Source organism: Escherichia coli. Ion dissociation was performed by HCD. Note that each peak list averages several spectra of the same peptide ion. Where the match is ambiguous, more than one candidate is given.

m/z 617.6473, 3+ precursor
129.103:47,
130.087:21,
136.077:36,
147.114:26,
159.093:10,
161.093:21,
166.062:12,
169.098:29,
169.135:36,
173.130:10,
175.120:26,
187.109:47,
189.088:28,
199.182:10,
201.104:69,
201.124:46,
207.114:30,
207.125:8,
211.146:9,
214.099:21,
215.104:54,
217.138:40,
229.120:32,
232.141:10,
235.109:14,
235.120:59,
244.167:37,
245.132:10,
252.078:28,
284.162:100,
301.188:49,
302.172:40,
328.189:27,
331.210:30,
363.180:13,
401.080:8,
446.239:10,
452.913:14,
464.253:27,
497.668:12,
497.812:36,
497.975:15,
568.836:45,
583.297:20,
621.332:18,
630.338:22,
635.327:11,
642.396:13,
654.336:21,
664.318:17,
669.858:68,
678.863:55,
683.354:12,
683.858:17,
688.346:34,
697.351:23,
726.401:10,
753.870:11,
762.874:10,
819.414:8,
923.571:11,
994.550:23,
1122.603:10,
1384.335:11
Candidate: TS(ph)LIPHQLNIAHDVGR
Probability: 75%
Other contenders: T(ph)SLIPHQLNIAHDVGR [20%]
The site of the modification is ambiguous.
Peaks accounted for, assuming the first:
- 284.162: b3-H3PO4
- 669.858: y12-H2O^2+
- 678.863: y12^2+
- 331.210: y3
- 175.120: y1
- 994.550: y9
- 630.338: y11^2+
- 654.336: y6
- 583.297: y5
- 621.332: y11-H2O^2+
- 363.180: int(PHQ)
- 726.401: y13-H2O^2+
- 446.239: y4
- 232.141: y2
- 1122.603: y10